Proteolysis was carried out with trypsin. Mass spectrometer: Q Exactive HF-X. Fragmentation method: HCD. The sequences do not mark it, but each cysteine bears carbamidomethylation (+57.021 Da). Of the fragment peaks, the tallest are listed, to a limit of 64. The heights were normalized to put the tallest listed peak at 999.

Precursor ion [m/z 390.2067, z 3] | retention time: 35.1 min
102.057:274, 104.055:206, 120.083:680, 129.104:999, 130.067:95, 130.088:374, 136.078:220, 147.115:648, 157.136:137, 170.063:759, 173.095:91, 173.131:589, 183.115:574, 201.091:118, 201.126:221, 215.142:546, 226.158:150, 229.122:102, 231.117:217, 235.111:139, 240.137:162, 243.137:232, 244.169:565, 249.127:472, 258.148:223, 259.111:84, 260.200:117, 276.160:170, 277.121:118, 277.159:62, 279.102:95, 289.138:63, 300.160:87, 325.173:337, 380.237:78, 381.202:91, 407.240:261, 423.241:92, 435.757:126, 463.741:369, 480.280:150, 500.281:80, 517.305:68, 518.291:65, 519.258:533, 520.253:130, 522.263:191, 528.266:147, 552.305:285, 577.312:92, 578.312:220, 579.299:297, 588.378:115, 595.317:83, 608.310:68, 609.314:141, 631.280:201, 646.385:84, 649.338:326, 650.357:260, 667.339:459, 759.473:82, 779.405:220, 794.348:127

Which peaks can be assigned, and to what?
147.115 (y1) | 244.169 (y2) | 522.263 (y4) | 650.357 (y5) | 779.405 (y6) | 463.741 (y7(2+)) | 528.266 (y8(2+)) | 243.137 (b2) | 129.104 (y1-18) | 130.088 (y1-17) | 226.158 (y2-18) | 381.202 (y6-18(2+)) | 519.258 (y8-18(2+)) | 215.142 (a2) | 102.057 (immonium E) | 120.083 (immonium F) | 136.078 (immonium Y)

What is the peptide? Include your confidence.
#1 LEFEKDYPK (near certain)

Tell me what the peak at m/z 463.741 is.
At m/z 463.741: y7(2+), corresponding to the last 7 residues (FEKDYPK), charge 2+.

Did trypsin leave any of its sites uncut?
Yes, 1; the enzyme did not cut after K5.